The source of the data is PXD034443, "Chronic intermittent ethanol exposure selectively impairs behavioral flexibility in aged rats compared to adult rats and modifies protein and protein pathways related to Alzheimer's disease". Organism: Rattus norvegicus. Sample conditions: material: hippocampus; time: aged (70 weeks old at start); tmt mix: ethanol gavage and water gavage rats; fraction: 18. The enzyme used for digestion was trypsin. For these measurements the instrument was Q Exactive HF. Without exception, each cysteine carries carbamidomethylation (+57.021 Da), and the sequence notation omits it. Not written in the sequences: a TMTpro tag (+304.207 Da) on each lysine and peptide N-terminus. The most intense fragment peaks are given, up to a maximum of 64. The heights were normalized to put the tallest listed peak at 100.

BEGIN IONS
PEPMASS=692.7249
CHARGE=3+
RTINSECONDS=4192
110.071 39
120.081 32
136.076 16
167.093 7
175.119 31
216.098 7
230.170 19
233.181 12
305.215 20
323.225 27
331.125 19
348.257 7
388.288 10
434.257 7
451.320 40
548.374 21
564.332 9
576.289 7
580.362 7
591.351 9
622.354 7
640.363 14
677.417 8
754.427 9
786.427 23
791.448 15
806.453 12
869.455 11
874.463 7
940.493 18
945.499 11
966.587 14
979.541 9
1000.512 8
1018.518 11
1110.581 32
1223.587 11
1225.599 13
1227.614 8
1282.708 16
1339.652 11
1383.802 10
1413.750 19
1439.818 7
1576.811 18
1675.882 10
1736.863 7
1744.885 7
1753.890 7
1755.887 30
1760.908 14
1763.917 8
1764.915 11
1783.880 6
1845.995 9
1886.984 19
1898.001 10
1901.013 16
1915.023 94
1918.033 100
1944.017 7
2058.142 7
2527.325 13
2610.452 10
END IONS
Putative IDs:
1. KNDMANMYVLLR: 99%
Modified residues: only the fixed ones; Chemical formula: C79[13C]14H156N20[15N]4O24S2; Monoisotopic mass: 2075.1517 Da; Matched intensity: 20%; Observed mass: 2075.153 Da; Order taken from the database: A5-N6
Fragment matches: y1+ = 175.119, y8+ = 979.541, y9+ = 1110.581, y10+ = 1225.599, y11+ = 1339.652, b3+ = 966.587, b6+ = 1282.708, b7+ = 1413.750, b8+ = 1576.811, b9+ = 1675.882, immonium Y = 136.076, whole tag = 305.215